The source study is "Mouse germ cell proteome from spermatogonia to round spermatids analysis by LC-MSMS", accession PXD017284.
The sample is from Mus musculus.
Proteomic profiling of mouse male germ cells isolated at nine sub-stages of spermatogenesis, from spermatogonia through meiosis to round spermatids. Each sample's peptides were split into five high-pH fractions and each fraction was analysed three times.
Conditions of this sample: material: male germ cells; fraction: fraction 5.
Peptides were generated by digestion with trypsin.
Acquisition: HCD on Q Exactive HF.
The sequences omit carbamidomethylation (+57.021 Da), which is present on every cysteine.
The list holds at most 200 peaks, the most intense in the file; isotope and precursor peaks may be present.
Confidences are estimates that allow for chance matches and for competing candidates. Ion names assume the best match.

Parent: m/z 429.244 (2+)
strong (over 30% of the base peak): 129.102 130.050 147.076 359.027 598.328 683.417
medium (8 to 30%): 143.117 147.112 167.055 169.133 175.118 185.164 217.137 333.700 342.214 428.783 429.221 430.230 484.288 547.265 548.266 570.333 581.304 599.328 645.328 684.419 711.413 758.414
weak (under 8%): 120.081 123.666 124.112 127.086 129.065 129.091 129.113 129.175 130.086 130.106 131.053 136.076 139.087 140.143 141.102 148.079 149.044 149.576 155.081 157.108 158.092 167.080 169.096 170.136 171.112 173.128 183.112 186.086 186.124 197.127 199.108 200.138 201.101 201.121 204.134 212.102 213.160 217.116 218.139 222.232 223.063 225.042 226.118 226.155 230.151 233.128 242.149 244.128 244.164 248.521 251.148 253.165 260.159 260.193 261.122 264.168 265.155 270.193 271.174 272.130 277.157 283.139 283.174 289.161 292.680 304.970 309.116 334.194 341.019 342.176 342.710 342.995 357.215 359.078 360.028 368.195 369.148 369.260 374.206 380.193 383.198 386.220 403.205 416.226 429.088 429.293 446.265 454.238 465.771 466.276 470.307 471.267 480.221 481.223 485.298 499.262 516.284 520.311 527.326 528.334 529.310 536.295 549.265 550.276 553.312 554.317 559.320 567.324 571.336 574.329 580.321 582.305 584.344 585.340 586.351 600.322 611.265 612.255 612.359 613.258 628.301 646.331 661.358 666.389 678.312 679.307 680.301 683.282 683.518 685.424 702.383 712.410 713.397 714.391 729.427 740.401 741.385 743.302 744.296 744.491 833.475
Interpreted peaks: y1 = 147.076 | y2 = 260.159 | y3 = 374.206 | y5 = 645.328 | y6 = 758.414 | b2 = 213.160 | b3 = 369.260 | b4 = 484.288 | b5 = 598.328 | b6 = 711.413 | y1-H2O = 129.065 | y1-NH3 = 130.050 | y2-H2O = 242.149 | y5-NH3 = 628.301 | y6-H2O = 740.401 | y6-NH3 = 741.385 | b5-H2O = 580.321 | b5-NH3 = 581.304 | a2 = 185.164 | a5 = 570.333 | a6 = 683.417 | internal-LRDN = 499.262 | imm. R = 129.113 | y1-NH3 iso1 = 131.053 | y1 iso1 = 148.079 | a5 iso1 = 571.336 | b5-NH3 iso1 = 582.305 | b5 iso1 = 599.328 | y5 iso1 = 646.331 | a6 iso1 = 684.419 | a6 iso2 = 685.424 | b6 iso1 = 712.410
Ranked matches:
- VLRDNIQ (99%)
Molecular formula: C36H64N12O12
Theoretical neutral mass: 856.4767 Da
Explained intensity: 47%
Backbone bonds with an ion: 6 of 6
Source protein: Histone H4 (H4c1, P62806)